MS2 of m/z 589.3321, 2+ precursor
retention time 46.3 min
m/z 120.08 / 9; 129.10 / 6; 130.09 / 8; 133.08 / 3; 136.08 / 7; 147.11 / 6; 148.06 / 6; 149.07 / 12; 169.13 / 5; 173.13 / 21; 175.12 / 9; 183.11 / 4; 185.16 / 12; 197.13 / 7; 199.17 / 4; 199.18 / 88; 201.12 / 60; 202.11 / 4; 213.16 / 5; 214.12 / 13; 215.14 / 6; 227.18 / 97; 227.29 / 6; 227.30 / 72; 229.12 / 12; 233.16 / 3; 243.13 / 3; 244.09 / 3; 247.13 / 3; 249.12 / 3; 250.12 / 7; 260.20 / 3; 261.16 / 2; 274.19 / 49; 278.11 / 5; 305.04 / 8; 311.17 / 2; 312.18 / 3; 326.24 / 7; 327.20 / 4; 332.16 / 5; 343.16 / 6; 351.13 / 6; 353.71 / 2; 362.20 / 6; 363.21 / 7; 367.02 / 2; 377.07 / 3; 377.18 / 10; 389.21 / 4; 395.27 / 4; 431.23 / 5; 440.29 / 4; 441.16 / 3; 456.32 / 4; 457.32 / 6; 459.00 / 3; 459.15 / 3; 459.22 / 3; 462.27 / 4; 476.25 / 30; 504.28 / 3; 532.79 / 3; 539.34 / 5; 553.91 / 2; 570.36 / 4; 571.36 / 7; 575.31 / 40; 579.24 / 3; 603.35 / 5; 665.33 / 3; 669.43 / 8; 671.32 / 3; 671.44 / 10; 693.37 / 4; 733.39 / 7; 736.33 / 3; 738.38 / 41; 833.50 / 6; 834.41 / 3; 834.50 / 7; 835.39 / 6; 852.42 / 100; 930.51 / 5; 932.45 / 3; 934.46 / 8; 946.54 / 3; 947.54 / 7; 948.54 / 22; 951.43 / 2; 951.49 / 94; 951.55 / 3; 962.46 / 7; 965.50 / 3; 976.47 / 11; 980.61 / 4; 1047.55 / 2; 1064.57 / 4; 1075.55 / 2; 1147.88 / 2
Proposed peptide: LLVNYVSDVR (confidence 99%)
PTMs: none
Precursor error: -0.5 ppm
Matched intensity: 57%
Bond coverage: 9 of 9
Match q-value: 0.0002
Protein: Cell surface glycoprotein MUC18 (MCAM, P43121)
Position in protein: 338-347
Precursor neutral mass: 1176.650 Da
Assigned peaks: 175.12 -> y1 +R, 274.19 -> y2 +V, 389.21 -> y3 +D, 476.25 -> y4 +S, 575.31 -> y5 +V, 738.38 -> y6 +Y, 852.42 -> y7 +N, 951.49 -> y8 +V, 1064.57 -> y9 +L, 532.79 -> y9^2, 227.18 -> b2 +LL, 326.24 -> b3 +V, 440.29 -> b4 +N, 603.35 -> b5 +Y, 459.22 -> y4-17, 834.41 -> y7-18, 835.39 -> y7-17, 934.46 -> y8-17, 1047.55 -> y9-17, 199.18 -> a2, 185.16 -> int. LV-28, 213.16 -> int. LV, 214.12 -> int. VN, 250.12 -> int. NY-28, 278.11 -> int. NY, 327.20 -> int. LVN, 377.18 -> int. VNY, 136.08 -> Imm-Y

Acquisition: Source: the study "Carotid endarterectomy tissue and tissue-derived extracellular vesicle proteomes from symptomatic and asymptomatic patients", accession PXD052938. organism=Homo sapiens. Peptides were produced with trypsin as the protease. Acquired on Orbitrap Exploris 480 with HCD.